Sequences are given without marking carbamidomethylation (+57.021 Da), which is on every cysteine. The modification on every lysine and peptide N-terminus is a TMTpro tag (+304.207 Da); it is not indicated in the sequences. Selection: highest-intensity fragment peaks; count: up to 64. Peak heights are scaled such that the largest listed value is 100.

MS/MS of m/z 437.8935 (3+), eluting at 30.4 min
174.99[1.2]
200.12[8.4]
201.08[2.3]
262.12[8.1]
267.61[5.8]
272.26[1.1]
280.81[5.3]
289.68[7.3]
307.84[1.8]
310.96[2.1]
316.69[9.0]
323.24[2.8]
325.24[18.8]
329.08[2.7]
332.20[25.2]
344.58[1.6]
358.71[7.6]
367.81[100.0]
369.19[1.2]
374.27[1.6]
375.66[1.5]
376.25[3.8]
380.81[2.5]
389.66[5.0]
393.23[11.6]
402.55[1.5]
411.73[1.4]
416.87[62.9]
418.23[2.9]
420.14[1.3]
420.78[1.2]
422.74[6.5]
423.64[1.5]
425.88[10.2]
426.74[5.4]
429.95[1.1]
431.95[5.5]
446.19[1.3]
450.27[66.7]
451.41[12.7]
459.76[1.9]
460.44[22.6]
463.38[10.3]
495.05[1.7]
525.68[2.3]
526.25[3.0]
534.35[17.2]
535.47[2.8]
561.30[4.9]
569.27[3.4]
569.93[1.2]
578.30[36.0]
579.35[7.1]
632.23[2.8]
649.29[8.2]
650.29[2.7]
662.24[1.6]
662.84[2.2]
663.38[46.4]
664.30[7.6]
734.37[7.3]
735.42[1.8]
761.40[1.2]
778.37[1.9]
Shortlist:
1. SAAEAQGMSR: confident
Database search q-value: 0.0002
Order taken from the database: S1-A2
Fragment annotation: 262.12 [y2], 289.68 [y5 2+], 325.24 [y6 2+], 332.20 [b4 2+], 358.71 [b5-H2O 2+], 367.81 [b5 2+], 376.25 [y3-NH3], 389.66 [y7 2+], 393.23 [y3], 422.74 [b6-H2O 2+], 450.27 [y4], 451.41 [y4 iso1], 460.44 [b7 2+], 463.38 [b2], 534.35 [b3], 535.47 [b3 iso1], 569.27 [b9 2+], 578.30 [y5], 579.35 [y5 iso1], 649.29 [y6], 650.29 [y6 iso1], 663.38 [b4], 664.30 [b4 iso1], 734.37 [b5], 735.42 [b5 iso1]

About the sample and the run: The sample was obtained from Mus musculus. Conditions of this sample: material: retina; mixed conditions: nine mouse strains at 4, 12 and 18 months, both sexes, plus pooled carrier channel. For digestion, trypsin was used. MS/MS on Orbitrap Eclipse, fragmentation by CID. Expect fragment mass errors of up to 0.5 m/z.